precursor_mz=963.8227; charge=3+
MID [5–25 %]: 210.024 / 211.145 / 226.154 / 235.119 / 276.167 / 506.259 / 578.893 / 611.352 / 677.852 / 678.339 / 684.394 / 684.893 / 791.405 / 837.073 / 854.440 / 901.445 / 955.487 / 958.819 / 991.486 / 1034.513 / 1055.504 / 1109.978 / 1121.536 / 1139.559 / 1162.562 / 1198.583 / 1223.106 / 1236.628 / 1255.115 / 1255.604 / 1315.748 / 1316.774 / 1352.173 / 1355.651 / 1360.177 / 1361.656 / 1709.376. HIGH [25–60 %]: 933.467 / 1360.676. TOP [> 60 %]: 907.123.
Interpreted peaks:
276.167,y2
506.259,y4
1034.513,y9
1121.536,y10
1355.651,y12
678.339,y12²⁺
933.467,y17²⁺
1162.562,y21²⁺
1255.115,y23²⁺
1360.177,y25²⁺
907.123,y25³⁺
611.352,internal PLNASK
1360.676,y25²⁺ isotope
Sequence: AVPLNASKQDGPMPKPHSVSLNDTETR
Probability: 90%
Alternative assignments: none
PTMs: none; Elemental formula: C122H201N37O42S; Monoisotopic mass: 2888.4451 Da; Error: +0.4 ppm; Share of listed intensity explained: 50%; Backbone bonds with an ion: 9 of 26; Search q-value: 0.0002; Protein match: Vesicle-associated membrane protein-associated protein A (VAPA, Q9P0L0); Protein positions: 147-173; Residues whose order the peaks leave open: A1-V2, P3-L4, N5-A6, S7-D10, G11-K15, P16-H17, V19-D23, T24-E25, T26-R27

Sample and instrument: The study covers Homo sapiens and Mus musculus. The protein sample was treated with trypsin for digestion. The instrument in this experiment was Q Exactive.